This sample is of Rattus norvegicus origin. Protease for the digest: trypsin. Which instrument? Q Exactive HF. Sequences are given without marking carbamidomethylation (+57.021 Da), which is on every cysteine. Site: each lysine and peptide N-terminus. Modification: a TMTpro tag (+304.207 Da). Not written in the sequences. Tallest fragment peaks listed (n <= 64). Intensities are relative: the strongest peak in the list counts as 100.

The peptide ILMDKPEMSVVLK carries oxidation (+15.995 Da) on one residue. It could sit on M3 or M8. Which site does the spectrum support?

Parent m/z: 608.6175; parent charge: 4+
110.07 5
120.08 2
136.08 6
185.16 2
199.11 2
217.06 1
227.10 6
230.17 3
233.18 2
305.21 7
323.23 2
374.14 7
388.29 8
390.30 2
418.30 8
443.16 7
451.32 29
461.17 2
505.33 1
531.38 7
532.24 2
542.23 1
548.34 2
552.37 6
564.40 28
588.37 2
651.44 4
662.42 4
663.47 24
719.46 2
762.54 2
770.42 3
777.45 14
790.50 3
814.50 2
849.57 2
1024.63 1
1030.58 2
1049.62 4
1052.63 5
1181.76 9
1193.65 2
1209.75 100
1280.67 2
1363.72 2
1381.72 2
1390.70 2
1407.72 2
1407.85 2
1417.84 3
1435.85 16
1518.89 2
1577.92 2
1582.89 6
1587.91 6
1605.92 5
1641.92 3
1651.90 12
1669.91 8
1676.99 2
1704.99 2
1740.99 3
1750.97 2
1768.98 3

The modification is located at M8, i.e. ILMDKPEM[+15.9949]SVVLK. The fragment evidence, b4 at 777.45, b5 at 1209.75 and b7 at 1435.85, agrees with M8 but not with M3.

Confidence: 99%
Fragment matches: b5 = 1209.75, y1 = 451.32, y2 = 564.40, y3 = 663.47, b7 = 1435.85, b4 = 777.45, b9-18 = 1651.90, a5 = 1181.76, b9 = 1669.91, b1 = 418.30, b2 = 531.38, intact tag = 305.21, int PEM[+15.9949] = 374.14, int PE = 227.10, b8 = 1582.89, b9-64 = 1605.92, b3 = 662.42, b10 = 1768.98, a9 = 1641.92, a10 = 1740.99, b7-18 = 1417.84, a7 = 1407.85, int PEM[+15.9949]S = 461.17, int PE-28 = 199.11, b8-64 = 1518.89, int DK = 548.34, y5 = 849.57, b10-18 = 1750.97, a1 = 390.30, b10-64 = 1704.99, y4 = 762.54
Another precursor seems to contribute: SITIANQTNCPLYVTK (4+, m/z 608.59): b2 = 505.33, y2 = 552.37, y3 = 651.44, b4 = 719.46, b5 = 790.50, y4 = 814.50, y6 = 1024.63, b10 = 1407.72